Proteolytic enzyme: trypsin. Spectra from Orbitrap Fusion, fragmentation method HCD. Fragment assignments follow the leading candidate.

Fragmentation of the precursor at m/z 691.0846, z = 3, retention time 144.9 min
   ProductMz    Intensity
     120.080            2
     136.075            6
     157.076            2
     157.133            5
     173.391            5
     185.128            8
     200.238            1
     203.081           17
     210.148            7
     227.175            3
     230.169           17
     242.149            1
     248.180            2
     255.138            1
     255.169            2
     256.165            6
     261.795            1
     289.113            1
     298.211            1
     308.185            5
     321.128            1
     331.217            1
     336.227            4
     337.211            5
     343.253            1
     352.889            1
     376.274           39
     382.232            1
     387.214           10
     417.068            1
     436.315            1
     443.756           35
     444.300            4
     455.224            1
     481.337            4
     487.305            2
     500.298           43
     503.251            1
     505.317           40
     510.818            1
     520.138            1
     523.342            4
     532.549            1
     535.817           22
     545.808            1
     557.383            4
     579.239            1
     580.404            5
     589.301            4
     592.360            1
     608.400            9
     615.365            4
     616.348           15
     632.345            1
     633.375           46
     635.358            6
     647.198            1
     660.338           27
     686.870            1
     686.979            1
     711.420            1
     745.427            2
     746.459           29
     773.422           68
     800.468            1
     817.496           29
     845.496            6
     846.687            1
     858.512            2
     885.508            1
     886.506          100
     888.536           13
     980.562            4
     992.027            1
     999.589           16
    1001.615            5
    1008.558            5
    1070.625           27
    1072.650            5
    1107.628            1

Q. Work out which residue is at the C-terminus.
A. Lysine, written K.

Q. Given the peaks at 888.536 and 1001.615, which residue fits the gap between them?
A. The gap comes to 113.079. The residue that fits is leucine or isoleucine (L/I), residue mass 113.084.

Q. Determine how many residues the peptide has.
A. Residues: 15.

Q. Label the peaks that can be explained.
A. y1 376.27; y2 505.32; y3 633.38; y4 746.46; y5 817.50; y6 888.54; y7 1001.62; y8 1072.65; b1 331.22; b3 589.30; b4 660.34; b5 773.42; b6 886.51; b7 999.59; b8 1070.63; y2-18 487.31; y3-18 615.37; y3-17 616.35; y3-18^2+ 308.19; y5-17 800.47; a4 632.35; a5 745.43; a6 858.51; int(AL-28) 157.13; int(AL) 185.13; int(LL) 227.18; int(LQ) 242.15; int(ALA) 256.17; int(ALL) 298.21; tag ion 230.17

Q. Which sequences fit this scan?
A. (tmt)-TEEALLIALAALQEK(tmt)
Assignment confidence: firm

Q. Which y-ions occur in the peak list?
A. y1, y2, y3, y4, y5, y6, y7 and y8.